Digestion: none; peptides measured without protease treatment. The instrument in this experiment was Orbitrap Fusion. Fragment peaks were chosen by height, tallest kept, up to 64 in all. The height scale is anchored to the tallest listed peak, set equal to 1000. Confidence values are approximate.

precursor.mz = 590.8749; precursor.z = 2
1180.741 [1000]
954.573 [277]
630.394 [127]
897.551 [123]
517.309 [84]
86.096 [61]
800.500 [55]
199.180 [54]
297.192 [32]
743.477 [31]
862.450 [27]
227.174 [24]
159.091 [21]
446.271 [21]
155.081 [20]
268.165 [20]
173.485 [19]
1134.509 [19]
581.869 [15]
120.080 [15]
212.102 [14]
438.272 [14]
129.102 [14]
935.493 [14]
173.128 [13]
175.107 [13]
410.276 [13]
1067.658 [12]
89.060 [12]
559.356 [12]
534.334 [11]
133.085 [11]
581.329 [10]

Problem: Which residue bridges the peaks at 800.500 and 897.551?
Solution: The step is 97.051; proline (P) has residue mass 97.053 and matches it.

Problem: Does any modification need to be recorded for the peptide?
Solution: No, there is none to report.

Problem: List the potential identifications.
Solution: {"LLGPGLLATVRA": "99%"}

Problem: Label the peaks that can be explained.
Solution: 1180.741 = parent; 954.573 = y10; 630.394 = y6; 897.551 = y9; 517.309 = y5; 86.096 = imm. L/I; 800.500 = y8; 199.180 = a2; 743.477 = y7; 227.174 = b2; 446.271 = y4; 155.081 = internal GP; 268.165 = internal LGP; 581.869 = parent-H2O²⁺; 212.102 = internal GPG; 438.272 = b5; 410.276 = a5; 1067.658 = y11; 534.334 = y11²⁺

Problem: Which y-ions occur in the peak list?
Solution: y4, y5, y6, y7, y8, y9, y10 and y11.